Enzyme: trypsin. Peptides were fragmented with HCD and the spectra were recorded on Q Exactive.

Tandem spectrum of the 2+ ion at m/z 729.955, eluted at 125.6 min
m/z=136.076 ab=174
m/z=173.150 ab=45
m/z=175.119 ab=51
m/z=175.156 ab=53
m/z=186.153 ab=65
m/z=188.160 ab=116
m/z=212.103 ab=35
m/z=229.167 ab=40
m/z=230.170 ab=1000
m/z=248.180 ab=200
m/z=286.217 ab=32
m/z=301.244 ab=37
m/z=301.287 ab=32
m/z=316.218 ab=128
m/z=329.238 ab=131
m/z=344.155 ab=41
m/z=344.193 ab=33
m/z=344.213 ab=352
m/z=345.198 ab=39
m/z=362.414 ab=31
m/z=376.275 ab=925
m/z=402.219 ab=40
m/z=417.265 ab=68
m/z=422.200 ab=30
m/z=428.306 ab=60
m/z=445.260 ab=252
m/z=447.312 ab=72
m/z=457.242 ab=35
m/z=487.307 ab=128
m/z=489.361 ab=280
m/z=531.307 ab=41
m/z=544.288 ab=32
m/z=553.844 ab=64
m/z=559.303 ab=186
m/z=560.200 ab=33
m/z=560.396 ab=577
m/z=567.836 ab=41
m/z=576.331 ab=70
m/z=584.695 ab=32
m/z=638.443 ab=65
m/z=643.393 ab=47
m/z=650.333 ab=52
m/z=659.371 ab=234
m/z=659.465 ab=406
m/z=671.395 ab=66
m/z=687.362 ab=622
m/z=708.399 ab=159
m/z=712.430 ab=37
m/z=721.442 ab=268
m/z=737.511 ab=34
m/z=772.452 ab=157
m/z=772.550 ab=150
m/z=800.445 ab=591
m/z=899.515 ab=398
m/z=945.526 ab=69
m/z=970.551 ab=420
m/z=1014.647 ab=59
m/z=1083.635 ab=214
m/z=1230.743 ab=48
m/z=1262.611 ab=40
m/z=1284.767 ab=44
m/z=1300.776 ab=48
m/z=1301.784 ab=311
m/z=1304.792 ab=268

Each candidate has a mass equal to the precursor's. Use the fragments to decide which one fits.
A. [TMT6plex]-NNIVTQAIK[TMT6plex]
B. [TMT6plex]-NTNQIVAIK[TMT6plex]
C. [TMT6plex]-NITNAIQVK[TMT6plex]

Final answer: B, [TMT6plex]-NTNQIVAIK[TMT6plex].

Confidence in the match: 0.99
Marked peaks:
* 230.170 = whole tag
* 316.218 = a1
* 344.155 = int. TNQ
* 344.213 = b1
* 376.275 = y1
* 417.265 = a2
* 445.260 = b2
* 457.242 = int. TNQI
* 489.361 = y2
* 531.307 = a3
* 559.303 = b3
* 560.396 = y3
* 659.371 = a4
* 659.465 = y4
* 687.362 = b4
* 721.442 = precursor-17(2+)
* 772.452 = a5
* 772.550 = y5
* 800.445 = b5
* 899.515 = b6
* 970.551 = b7
* 1014.647 = y7
* 1083.635 = b8